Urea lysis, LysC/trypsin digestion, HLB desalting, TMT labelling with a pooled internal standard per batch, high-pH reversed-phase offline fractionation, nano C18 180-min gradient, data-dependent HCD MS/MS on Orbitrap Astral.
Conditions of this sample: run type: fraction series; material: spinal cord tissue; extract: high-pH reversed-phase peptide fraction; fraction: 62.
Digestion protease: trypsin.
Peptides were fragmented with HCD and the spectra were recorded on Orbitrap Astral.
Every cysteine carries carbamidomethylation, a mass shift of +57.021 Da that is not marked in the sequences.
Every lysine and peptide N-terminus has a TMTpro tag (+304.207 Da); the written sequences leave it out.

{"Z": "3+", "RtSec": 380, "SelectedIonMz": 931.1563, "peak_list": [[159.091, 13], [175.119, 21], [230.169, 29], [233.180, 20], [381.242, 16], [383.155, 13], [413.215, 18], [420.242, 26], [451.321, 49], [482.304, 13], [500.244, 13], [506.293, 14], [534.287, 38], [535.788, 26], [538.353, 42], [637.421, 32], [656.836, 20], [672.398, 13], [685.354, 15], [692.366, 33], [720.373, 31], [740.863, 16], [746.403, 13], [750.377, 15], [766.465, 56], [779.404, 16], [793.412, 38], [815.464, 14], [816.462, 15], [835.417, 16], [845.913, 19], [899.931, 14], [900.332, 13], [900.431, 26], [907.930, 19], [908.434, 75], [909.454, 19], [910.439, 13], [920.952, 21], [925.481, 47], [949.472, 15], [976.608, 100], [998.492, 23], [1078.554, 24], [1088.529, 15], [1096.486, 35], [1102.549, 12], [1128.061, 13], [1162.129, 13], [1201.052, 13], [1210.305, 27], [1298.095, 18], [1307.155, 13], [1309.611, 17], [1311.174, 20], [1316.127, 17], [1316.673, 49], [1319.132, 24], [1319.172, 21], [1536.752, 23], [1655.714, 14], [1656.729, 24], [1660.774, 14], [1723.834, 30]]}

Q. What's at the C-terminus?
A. Residue: lysine (K).

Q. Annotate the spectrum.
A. immonium W (159.091), b1 (420.242), y1 (451.321), a2 (506.293), b2 (534.287), y2 (538.353), y3 (637.421), a3 (692.366), b3 (720.373), y4 (766.465), b9(2+) (793.412), b11-17(2+) (899.931), b11-17(2+) iso1 (900.431), b11(2+) (908.434), precursor-17(3+) (925.481), y6 (976.608), b7 (1096.486)

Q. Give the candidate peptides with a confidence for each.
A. DNWSSSDGKDDPIEVSK, secure, 99%

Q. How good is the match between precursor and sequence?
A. Calculated m/z 931.1571 implies an error of -0.8 ppm.